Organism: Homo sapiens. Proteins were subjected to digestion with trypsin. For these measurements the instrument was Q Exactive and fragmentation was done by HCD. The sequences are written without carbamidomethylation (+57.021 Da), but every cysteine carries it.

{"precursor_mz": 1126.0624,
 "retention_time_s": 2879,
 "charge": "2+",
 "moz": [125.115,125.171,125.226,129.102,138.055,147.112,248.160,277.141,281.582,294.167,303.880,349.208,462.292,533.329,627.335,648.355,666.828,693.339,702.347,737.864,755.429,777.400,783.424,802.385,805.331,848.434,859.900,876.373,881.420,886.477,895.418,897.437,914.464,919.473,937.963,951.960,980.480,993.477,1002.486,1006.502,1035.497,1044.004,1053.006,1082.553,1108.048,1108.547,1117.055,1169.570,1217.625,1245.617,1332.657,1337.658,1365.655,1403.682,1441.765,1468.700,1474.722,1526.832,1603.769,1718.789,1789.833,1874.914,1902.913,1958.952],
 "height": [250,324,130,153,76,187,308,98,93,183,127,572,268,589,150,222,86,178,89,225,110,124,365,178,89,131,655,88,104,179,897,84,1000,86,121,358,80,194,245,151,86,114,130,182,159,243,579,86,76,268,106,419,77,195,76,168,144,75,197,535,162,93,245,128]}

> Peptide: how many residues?
It contains 21 residues.

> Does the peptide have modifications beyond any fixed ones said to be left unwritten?
Negative.

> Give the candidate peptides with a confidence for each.
#1 HRGYLGVMPAYSAAEDALTTK [99%]

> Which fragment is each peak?
y1 (147.112), y2 (248.160), y3 (349.208), y4 (462.292), y5 (533.329), y6 (648.355), y7 (777.400), y8 (848.434), y9 (919.473), y10 (1006.502), y11 (1169.570), y13 (1337.658), y14 (1468.700), b2 (294.167), b5 (627.335), b7 (783.424), b8 (914.464), b10 (1082.553), b11 (1245.617), b12 (1332.657), b12^2 (666.828), b13 (1403.682), b13^2 (702.347), b14 (1474.722), b14^2 (737.864), b15 (1603.769), b15^2 (802.385), b16 (1718.789), b16^2 (859.900), b17 (1789.833), b17^2 (895.418), b18 (1902.913), b18^2 (951.960), b19^2 (1002.486), b20^2 (1053.006), y1-18 (129.102), b2-17 (277.141), b8-17 (897.437), b13-18^2 (693.339), b19-18^2 (993.477), b20-18^2 (1044.004), a7 (755.429), a11 (1217.625), a18 (1874.914), p-18^2 (1117.055)

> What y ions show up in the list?
y1, y2, y3, y4, y5, y6, y7, y8, y9, y10, y11, y13 and y14.

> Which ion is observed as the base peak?
Ion b8 is the peak at m/z 914.464: the first 8 residues (HRGYLGVM), charge 1+.

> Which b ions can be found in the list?
b2, b5, b7, b8, b10, b11, b12, b13, b14, b15, b16, b17, b18, b19 and b20.

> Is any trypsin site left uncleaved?
No cut occurred after R2, so the count is 1.